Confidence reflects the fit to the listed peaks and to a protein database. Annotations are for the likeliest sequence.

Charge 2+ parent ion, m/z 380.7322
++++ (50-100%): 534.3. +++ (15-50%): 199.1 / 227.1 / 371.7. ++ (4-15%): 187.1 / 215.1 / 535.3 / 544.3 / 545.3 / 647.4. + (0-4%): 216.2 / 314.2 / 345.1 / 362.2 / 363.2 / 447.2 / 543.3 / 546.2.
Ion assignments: [(199.1, "a2"), (215.1, "y5-H2O(2+)"), (227.1, "b2"), (314.2, "b3"), (371.7, "parent-H2O(2+)"), (534.3, "y6"), (535.3, "y6 isotope"), (647.4, "y7")]
Sequence: IISAGATK
Posterior probability: 85%
Runners-up: ITVSVNK, 5%
Chemical formula: C33H61N9O11; Error: +1.0 ppm; Matched intensity: 84%; Bonds covered: 3 of 7; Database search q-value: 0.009; Source protein: Xanthine dehydrogenase subunit XdhD,molybdopterin-binding (XdhD, Q188G6); Position in protein: 550-557; Order not fixed by the main ion series: A4-K8

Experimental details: Material from Clostridioides difficile 630 was analysed. Sample conditions: strain: 630Δerm; material: cells; extract: cytosolic protein fraction; medium: brain heart infusion (BHI) complex medium; time: late exponential phase; internal standard: 15N-labelled cells grown on 15N-CDCM. For digestion, trypsin was used. The mass spectrometer used was LTQ Orbitrap Velos, with CID as the fragmentation method. Fragment tolerance: 0.5 m/z.